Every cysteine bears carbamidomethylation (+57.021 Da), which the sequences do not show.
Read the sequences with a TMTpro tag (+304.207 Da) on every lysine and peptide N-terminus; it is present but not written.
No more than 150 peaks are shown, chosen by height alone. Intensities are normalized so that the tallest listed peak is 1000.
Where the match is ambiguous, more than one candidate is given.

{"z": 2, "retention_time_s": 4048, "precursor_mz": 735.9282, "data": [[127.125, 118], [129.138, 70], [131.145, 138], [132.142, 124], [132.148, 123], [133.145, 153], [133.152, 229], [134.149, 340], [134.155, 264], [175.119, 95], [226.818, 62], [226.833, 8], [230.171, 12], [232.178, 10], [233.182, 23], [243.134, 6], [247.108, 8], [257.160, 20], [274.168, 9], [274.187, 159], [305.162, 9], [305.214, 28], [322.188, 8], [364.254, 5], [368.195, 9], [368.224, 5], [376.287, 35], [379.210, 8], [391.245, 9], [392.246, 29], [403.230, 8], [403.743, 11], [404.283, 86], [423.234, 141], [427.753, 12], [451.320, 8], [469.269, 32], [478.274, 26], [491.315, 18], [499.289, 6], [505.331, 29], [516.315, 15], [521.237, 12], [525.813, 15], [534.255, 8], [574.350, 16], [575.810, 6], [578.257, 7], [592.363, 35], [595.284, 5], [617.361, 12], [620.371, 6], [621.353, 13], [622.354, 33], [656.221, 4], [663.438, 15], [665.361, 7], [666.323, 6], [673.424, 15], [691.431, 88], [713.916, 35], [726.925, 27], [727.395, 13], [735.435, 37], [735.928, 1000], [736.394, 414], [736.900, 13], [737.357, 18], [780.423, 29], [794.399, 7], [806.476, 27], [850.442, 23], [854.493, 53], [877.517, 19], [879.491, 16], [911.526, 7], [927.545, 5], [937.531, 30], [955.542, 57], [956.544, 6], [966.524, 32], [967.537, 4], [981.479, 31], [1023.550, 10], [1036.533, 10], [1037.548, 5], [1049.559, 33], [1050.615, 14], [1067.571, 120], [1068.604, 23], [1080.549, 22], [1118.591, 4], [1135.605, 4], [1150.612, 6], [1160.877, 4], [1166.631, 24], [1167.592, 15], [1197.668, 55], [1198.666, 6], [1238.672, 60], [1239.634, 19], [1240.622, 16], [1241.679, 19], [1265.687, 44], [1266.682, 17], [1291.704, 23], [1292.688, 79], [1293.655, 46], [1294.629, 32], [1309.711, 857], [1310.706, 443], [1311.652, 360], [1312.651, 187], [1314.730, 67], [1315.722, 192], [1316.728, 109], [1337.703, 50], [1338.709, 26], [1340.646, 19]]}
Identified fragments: 127.125 is reporter ion | 129.138 is reporter ion | 131.145 is reporter ion | 132.142 is reporter ion | 132.148 is reporter ion | 133.145 is reporter ion | 133.152 is reporter ion | 134.149 is reporter ion | 134.155 is reporter ion | 175.119 is y1 | 257.160 is y2-NH3 | 274.187 is y2 | 305.214 is cleaved tag | 376.287 is a1 | 403.230 is y3 | 404.283 is b1 | 499.289 is y4-NH3 | 505.331 is b2 | 516.315 is y4 | 574.350 is b3-H2O | 592.363 is b3 | 617.361 is y5 | 663.438 is a4 | 673.424 is b4-H2O | 691.431 is b4 | 726.925 is precursor-H2O^2 | 735.928 is precursor^2 | 780.423 is y6 | 854.493 is b5 | 879.491 is y7 | 927.545 is a6 | 937.531 is b6-H2O | 955.542 is b6 | 956.544 is b6 13C | 966.524 is y8 | 1049.559 is y9-H2O | 1050.615 is b7-H2O | 1067.571 is y9 | 1197.668 is b8 | 1198.666 is b8 13C
Rank 1: VTSVYTLEVR
P(correct): 0.99
Other candidates: nothing close
Mods: only the fixed ones
Chemical formula: C60[13C]7H112N14[15N]2O20
Calculated monoisotopic mass: 1469.8414 Da
Precursor error: +0.3 ppm
Share of listed intensity explained: 48%
Bonds covered: 9 of 9
From protein: Bdellovibrio beta-sandwich domain-containing protein (Bd1859, Q6MLZ4)
Position in protein: 342-351
Organism: Bdellovibrio bacteriovorus
Observed mass: 1469.842 Da
Order not shown by the fragments: none
Probable co-eluting peptide: SVMLAAGDTFR (2+), giving 322.188 is y2 | 423.234 is y3 | 491.315 is b2 | 595.284 is y5 | 622.354 is b3 | 666.323 is y6 | 735.435 is b4 | 737.357 is y7 | 806.476 is b5 | 850.442 is y8 | 877.517 is b6 | 981.479 is y9 | 1080.549 is y10 | 1150.612 is b9

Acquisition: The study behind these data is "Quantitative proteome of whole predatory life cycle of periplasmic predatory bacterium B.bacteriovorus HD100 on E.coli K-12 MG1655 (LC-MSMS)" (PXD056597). The sample material stems from Bdellovibrio bacteriovorus HD100. Protein cleavage by trypsin. Note that the instrument was Orbitrap Fusion Lumos.